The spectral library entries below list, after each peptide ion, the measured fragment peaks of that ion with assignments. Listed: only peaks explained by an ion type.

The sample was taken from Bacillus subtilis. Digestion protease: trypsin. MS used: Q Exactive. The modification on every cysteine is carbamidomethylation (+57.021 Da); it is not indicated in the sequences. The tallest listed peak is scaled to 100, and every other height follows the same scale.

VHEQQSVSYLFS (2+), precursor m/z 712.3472
1171.584 : 18% <b_10>
1058.504 : 20% <b_9>
1041.482 : 11% <b_9-NH3>
1040.466 : 26% <b_9-H2O>
895.432 : 11% <b_8>
877.412 : 30% <b_8-H2O>
808.401 : 13% <b_7>
790.370 : 7% <b_7-H2O>
709.319 : 8% <b_6>
622.286 : 8% <b_5>
439.213 : 18% <b_8-H2O²⁺>
261.160 : 7% <internal-LF>
253.116 : 34% <y_2>
251.102 : 14% <internal-SY>
235.107 : 8% <y_2-H2O>
136.075 : 79% <Imm-Y>
120.081 : 100% <Imm-F>
102.055 : 4% <Imm-E>
101.071 : 6% <Imm-Q>
Confidence in the match: almost certain

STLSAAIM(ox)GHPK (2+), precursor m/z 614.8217
1040.572 : 34% <y_10>
927.459 : 99% <y_9>
840.443 : 55% <y_8>
776.443 : 35% <y_8-CH4SO>
769.409 : 61% <y_7>
698.360 : 43% <y_6>
585.286 : 39% <y_5>
520.777 : 25% <y_10²⁺>
284.158 : 86% <b_3-H2O>
244.166 : 67% <y_2>
189.087 : 66% <b_2>
171.075 : 24% <b_2-H2O>
161.092 : 34% <a_2>
147.112 : 36% <y_1>
129.102 : 100% <y_1-H2O>
Confidence in the match: almost certain